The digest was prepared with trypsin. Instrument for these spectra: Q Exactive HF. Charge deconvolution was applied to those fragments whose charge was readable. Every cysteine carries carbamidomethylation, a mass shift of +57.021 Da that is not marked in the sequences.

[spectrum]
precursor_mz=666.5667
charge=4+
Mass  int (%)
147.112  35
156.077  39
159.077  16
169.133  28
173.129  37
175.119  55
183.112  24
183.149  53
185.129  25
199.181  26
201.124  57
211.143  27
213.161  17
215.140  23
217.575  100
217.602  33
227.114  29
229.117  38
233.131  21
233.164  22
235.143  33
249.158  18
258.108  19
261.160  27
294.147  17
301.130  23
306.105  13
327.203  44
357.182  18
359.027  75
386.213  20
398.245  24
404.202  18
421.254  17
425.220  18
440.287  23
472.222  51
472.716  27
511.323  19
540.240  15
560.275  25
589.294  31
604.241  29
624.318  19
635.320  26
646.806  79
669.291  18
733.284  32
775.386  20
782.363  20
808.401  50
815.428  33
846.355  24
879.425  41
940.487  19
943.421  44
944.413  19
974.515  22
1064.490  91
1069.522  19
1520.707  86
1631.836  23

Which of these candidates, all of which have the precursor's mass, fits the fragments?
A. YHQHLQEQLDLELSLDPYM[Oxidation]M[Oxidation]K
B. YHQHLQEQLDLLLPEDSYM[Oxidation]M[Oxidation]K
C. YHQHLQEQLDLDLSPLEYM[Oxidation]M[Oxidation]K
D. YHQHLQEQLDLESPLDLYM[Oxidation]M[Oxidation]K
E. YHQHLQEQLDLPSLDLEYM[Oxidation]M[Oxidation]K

C fits best.

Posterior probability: 0.99
What each peak is: y1 (147.112) | y2 (294.147) | y4 (604.241) | y5 (733.284) | y7 (943.421) | y7++ (472.222) | b2 (301.130) | b5+++ (227.114) | b6++ (404.202) | b8 (1064.490) | b9++ (589.294) | b10++ (646.806) | b12 (1520.707) | y5-CH4SO (669.291) | y7-CH4SO (879.425) | b13-H2O++ (808.401)